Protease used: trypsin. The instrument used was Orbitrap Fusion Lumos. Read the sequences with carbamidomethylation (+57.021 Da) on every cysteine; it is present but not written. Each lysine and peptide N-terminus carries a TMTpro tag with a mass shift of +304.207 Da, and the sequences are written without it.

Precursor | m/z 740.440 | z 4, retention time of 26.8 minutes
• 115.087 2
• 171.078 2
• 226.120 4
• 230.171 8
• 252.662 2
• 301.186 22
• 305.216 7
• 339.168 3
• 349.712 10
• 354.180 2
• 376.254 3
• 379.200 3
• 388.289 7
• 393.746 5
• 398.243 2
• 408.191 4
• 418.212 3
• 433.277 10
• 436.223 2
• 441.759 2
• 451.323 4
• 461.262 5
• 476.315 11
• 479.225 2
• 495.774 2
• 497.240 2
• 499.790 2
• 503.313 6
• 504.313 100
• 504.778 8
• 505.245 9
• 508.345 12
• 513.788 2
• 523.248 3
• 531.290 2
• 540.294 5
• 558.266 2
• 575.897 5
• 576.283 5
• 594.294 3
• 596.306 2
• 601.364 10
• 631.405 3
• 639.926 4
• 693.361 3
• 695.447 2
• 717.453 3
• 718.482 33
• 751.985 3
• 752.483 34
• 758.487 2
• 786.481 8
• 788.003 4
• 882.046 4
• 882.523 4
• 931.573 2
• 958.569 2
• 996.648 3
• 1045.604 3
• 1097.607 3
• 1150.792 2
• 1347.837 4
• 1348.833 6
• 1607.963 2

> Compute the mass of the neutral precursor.
2957.731 Da, which is the difference m/z − 1.00728 multiplied by 4.

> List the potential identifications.
AGAPPPSGSAVSTAPQQKPIGK
Certainty: secure

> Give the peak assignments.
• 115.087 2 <?>
• 171.078 2 <?>
• 226.120 4 <internal PQ>
• 230.171 8 <?>
• 252.662 2 <?>
• 301.186 22 <?>
• 305.216 7 <tag ion>
• 339.168 3 <internal PPSG>
• 349.712 10 <?>
• 354.180 2 <internal PQQ>
• 376.254 3 <b1+>
• 379.200 3 <internal PPPS>
• 388.289 7 <?>
• 393.746 5 <?>
• 398.243 2 <?>
• 408.191 4 <?>
• 418.212 3 <?>
• 433.277 10 <b2+>
• 436.223 2 <internal PPPSG>
• 441.759 2 <?>
• 451.323 4 <y1+>
• 461.262 5 <?>
• 476.315 11 <a3+>
• 479.225 2 <?>
• 495.774 2 <?>
• 497.240 2 <internal PPSGSA>
• 499.790 2 <?>
• 503.313 6 <?>
• 504.313 100 <b3+>
• 504.778 8 <?>
• 505.245 9 <?>
• 508.345 12 <y2+>
• 513.788 2 <?>
• 523.248 3 <?>
• 531.290 2 <?>
• 540.294 5 <?>
• 558.266 2 <?>
• 575.897 5 <y5++>
• 576.283 5 <?>
• 594.294 3 <?>
• 596.306 2 <?>
• 601.364 10 <b4+>
• 631.405 3 <?>
• 639.926 4 <y6++>
• 693.361 3 <?>
• 695.447 2 <y7-NH3++>
• 717.453 3 <?>
• 718.482 33 <y4+>
• 751.985 3 <?>
• 752.483 34 <y8++>
• 758.487 2 <?>
• 786.481 8 <internal PQQK>
• 788.003 4 <y9++>
• 882.046 4 <y11++>
• 882.523 4 <?>
• 931.573 2 <y12++>
• 958.569 2 <?>
• 996.648 3 <?>
• 1045.604 3 <?>
• 1097.607 3 <b10+>
• 1150.792 2 <y5+>
• 1347.837 4 <?>
• 1348.833 6 <?>
• 1607.963 2 <?>

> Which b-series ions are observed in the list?
b1, b2, b3, b4 and b10.